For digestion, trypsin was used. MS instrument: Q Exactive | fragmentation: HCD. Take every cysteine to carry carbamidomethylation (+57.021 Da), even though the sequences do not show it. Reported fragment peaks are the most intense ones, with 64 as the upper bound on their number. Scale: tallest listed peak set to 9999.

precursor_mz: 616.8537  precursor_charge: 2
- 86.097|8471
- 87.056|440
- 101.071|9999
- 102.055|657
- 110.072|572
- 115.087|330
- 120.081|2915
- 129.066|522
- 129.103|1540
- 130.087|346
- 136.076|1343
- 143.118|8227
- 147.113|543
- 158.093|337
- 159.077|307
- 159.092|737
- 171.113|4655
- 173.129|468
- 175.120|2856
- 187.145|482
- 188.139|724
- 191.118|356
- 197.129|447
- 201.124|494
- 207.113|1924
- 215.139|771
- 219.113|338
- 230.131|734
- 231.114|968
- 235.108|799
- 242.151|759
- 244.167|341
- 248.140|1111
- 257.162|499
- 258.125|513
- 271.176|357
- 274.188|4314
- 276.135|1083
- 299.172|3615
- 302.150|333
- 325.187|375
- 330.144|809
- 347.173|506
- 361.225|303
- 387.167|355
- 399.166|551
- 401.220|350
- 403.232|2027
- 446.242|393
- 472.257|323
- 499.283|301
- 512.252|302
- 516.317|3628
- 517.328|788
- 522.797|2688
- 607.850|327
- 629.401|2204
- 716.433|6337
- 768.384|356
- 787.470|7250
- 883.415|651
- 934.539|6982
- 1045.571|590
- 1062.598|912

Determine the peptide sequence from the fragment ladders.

The uncharged mass of the precursor at m/z 616.8537 (2+) is 1231.693 Da.

y series, reading in from the C-terminus, initial value water plus a proton (19.018):
y1 175.120: +156.102 = R
y2 274.188: +99.068 = V
y3 403.232: +129.044 = E
y4 516.317: +113.085 = L/I
y5 629.401: +113.084 = L/I
y6 716.433: +87.032 = S
y7 787.470: +71.037 = A
y8 934.539: +147.069 = F
y9 1062.598: +128.059 = Q
The whole peptide (MH+) lies 170.10 above the last y ion, matching maybe A + V, or G + L/I; order not shown

Series: b; read from: N-terminus; start: a proton (1.007):
b2 171.113: +170.106 = maybe A + V, or G + L/I; order not shown
b3 299.172: +128.059 = Q
b4 446.242: +147.070 = F

These steps get as far as (170.106 Da)QFASLLEVR, leaving the gaps open. L = Leu or Ile.

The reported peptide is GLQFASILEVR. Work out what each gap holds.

170.106 = GL (calculated 170.106)
Whole peptide: calculated 1231.692 Da, measured 1231.693.

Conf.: 0.99
Identified fragments: 86.10 = imm. L/I; 101.07 = imm. Q; 102.06 = imm. E; 120.08 = imm. F; 143.12 = a2; 158.09 = y1-NH3; 159.08 = AS internal; 171.11 = b2; 173.13 = SI-CO internal; 175.12 = y1; 191.12 = FA-CO internal; 201.12 = SI internal; 219.11 = FA internal; 242.15 = LQ internal; 248.14 = QF-CO internal; 257.16 = y2-NH3; 271.18 = a3; 274.19 = y2; 276.14 = QF internal; 299.17 = b3; 347.17 = QFA internal; 403.23 = y3; 446.24 = b4; 516.32 = y4; 522.80 = y9-H2O++; 607.85 = parent-H2O++; 629.40 = y5; 716.43 = y6; 787.47 = y7; 934.54 = y8; 1045.57 = y9-NH3; 1062.60 = y9